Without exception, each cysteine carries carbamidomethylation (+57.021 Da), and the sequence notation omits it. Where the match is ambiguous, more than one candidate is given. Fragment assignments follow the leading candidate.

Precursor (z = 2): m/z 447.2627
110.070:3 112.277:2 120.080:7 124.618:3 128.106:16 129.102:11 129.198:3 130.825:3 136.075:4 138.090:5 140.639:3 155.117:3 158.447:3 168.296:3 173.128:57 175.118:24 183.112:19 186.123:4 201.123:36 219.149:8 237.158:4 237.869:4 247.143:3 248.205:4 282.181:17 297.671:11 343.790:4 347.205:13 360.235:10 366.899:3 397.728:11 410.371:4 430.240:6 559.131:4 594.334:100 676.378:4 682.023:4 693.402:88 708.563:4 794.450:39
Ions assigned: {"y1 +R": 175.12, "y3 +GK": 360.24, "y5 +FS": 594.33, "y5²⁺": 297.67, "y6 +V": 693.40, "y6²⁺": 347.21, "y7 +T": 794.45, "y7²⁺": 397.73, "b2 +VT": 201.12, "y4-NH3": 430.24, "y6-NH3": 676.38, "b2-H2O": 183.11, "b3-H2O": 282.18, "a2": 173.13, "internal-GK": 186.12, "internal-VF-CO": 219.15, "internal-VF": 247.14, "F immonium": 120.08}
Candidate: VTVFSGKR (0.99)
Chemical formula: C40H68N12O11
Precursor error: -2.5 ppm
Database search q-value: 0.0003
Neutral mass: 892.511 Da

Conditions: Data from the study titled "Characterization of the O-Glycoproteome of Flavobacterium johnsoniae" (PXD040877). Origin (species): Flavobacterium johnsoniae UW101. Sample details: strain: UW101; extract: SDS-PAGE gel bands, trypsin digest. The sample was digested using trypsin. Acquisition was done on Orbitrap Fusion Lumos.